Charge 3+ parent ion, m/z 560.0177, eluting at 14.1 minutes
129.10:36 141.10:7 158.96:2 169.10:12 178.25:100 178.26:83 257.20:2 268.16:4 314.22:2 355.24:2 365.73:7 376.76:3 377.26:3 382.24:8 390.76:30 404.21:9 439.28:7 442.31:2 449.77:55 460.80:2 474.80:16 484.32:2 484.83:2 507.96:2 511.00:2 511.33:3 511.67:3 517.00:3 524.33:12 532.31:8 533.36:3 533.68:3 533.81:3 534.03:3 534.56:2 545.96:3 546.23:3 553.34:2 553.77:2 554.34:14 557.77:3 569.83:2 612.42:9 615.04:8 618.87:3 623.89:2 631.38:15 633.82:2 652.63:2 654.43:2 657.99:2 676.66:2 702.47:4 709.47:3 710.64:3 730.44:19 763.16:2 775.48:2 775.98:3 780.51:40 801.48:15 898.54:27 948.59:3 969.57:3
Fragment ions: 404.21 is y3; 532.31 is y4; 631.38 is y5; 730.44 is y6; 365.73 is y6++; 801.48 is y7; 898.54 is y8; 449.77 is y8++; 969.57 is y9; 533.81 is y10++; 618.87 is y12++; 775.48 is y15++; 314.22 is b3; 442.31 is b4; 612.42 is b6; 709.47 is b7; 355.24 is b7++; 780.51 is b8; 390.76 is b8++; 439.28 is b9++; 948.59 is b10; 474.80 is b10++; 524.33 is b11++; 169.10 is b2-NH3; 382.24 is b8-NH3++; 554.34 is precursor-NH3+++; 257.20 is int. KK; 268.16 is int. VAP; 484.32 is int. VKKQ; 775.98 is y15++ iso1
Best hit: KGKKVAPAPAVVKKQE
Chance of being right: 0.99
Modifications: none
Molecular formula: C76H136N22O20
Calculated mass: 1677.0301 Da
Intensity explained: 52%
Cleavages seen: 11 of 15
From protein: Large ribosomal subunit protein eL8 (RPL7A, P62424)
Neutral mass: 1677.031 Da

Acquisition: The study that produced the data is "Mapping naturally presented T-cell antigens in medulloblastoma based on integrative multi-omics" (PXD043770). The sample was prepared from Homo sapiens. Experimental condition: material: brain tumor tissue; clinical group: medulloblastoma; extract: HLA class II immunoprecipitation (Tü39 and L243). The spectra come from peptides that were not subjected to protease digestion. Precursors were fragmented using HCD; instrument: Orbitrap Fusion Lumos.